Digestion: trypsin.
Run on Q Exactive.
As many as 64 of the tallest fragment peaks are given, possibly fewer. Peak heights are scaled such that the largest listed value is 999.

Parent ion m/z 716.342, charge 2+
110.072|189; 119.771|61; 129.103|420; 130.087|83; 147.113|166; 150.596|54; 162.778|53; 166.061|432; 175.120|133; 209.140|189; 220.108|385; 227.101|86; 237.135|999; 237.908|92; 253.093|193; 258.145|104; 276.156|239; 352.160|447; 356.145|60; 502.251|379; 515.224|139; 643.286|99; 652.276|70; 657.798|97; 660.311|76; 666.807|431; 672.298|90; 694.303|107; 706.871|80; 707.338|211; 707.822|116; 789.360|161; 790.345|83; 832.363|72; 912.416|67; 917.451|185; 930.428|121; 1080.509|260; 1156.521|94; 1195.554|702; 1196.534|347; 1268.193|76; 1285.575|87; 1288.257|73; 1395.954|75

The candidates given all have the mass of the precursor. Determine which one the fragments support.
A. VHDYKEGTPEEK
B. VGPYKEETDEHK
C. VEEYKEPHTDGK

Choose A, VHDYKEGTPEEK.

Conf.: 99%
Annotation:
Imm-H: 110.072
y1-H2O: 129.103
y1-NH3: 130.087
y1: 147.113
a2: 209.140
internal PE: 227.101
b2: 237.135
internal HD: 253.093
y2-H2O: 258.145
y2: 276.156
b3: 352.160
internal PEE: 356.145
y4: 502.251
b4: 515.224
b11++: 643.286
y11-H2O++: 657.798
y6: 660.311
y11++: 666.807
precursor-H2O++: 707.338
precursor-NH3++: 707.822
y7: 789.360
b8-H2O: 912.416
y8: 917.451
b8: 930.428
y9: 1080.509
b10: 1156.521
y10: 1195.554
b11: 1285.575